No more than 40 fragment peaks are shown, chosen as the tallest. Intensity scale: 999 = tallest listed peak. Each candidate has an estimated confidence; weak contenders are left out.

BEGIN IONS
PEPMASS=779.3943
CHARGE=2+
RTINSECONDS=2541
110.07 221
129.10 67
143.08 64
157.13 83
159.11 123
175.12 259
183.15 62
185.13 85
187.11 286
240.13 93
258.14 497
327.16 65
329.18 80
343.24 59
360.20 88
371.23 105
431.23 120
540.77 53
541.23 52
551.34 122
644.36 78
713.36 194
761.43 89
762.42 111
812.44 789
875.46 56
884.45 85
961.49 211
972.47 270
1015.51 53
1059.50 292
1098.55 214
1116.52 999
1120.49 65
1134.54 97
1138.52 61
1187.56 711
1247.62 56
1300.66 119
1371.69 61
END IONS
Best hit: SVALAGSC[Carbamidomethyl]PANVAGAGR 0.99
Formula: C63H108N22O22S
Monoisotopic mass: 1556.7729 Da
Matched intensity: 72%
Protein: Uncharacterized protein (TGME49_232680, A0A125YGE8)
Organism: Toxoplasma gondii
Measured neutral mass: 1556.774 Da
Stretches of unproven order: S1-V2, P9-A10, N11-V12, G14-G16
Peak labels:
int AL-CO 157.13
a2 159.11
y1 175.12
int AL 185.13
b2 187.11
b3-H2O 240.13
b3 258.14
int LAGS 329.18
a4 343.24
y4 360.20
b4 371.23
y5 431.23
y7 644.36
y9 812.44
y10 972.47
y11 1059.50
y12 1116.52
y13 1187.56
y14 1300.66
y15 1371.69

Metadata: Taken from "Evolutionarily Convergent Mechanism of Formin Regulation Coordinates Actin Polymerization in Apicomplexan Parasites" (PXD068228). Species: Toxoplasma gondii ME49. Proteins were subjected to digestion with trypsin. The instrument was Orbitrap Eclipse.